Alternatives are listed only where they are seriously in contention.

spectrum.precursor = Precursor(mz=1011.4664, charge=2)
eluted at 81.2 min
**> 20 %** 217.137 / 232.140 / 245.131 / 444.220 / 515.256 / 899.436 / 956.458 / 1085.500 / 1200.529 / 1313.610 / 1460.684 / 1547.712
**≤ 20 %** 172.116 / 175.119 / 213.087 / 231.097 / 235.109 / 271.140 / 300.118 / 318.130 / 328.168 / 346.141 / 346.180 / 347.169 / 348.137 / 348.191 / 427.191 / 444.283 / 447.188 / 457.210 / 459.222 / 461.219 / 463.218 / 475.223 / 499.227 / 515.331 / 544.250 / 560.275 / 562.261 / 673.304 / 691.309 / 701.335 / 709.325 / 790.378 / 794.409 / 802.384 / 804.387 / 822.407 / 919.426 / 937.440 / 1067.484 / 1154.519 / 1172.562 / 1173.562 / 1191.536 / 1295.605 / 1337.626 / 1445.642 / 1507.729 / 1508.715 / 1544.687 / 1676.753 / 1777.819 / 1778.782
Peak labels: 175.119 [y(1) +R], 232.140 [y(2) +G], 347.169 [y(3) +N[Deamidated]], 444.220 [y(4) +P], 515.256 [y(5) +A], 701.335 [y(6) +W], 802.384 [y(7) +T], 899.436 [y(8) +P], 956.458 [y(9) +G], 1085.500 [y(10) +E], 1200.529 [y(11) +D], 1313.610 [y(12) +L], 1460.684 [y(13) +F], 1547.712 [y(14) +S], 1676.753 [y(15) +E], 245.131 [b(2) +ML], 346.180 [b(3) +T], 475.223 [b(4) +E], 709.325 [b(6) +SF], 822.407 [b(7) +L], 937.440 [b(8) +D], 427.191 [y(4)-NH3], 1067.484 [y(10)-H2O], 1295.605 [y(12)-H2O], 328.168 [b(3)-H2O], 457.210 [b(4)-H2O], 691.309 [b(6)-H2O], 919.426 [b(8)-H2O], 217.137 [a(2)], 794.409 [a(7)], 213.087 [int PN[Deamidated]], 231.097 [int TE], 235.109 [int SF], 300.118 [int TES-H2O], 318.130 [int TES], 348.191 [int SFL], 463.218 [int SFLD]
Likeliest peptide: MLTESFLDEGPTWAPN[Deamidated]GR, very strong
PTMs: deamidation on N16
Error: -0.9 ppm
Intensity explained: 86%
Bond coverage: 16 of 17
Protein: Tol-Pal system protein TolB (tolB, A1AZV4)
Position in protein: 398-415
Species: Paracoccus denitrificans
Neutral mass: 2020.918 Da

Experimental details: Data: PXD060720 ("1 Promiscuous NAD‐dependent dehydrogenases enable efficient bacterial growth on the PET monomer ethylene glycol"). organism=Paracoccus denitrificans SD1. Experimental condition: material: cells. Digestion enzyme: trypsin. Instrument = Orbitrap Exploris 480; fragmentation = HCD.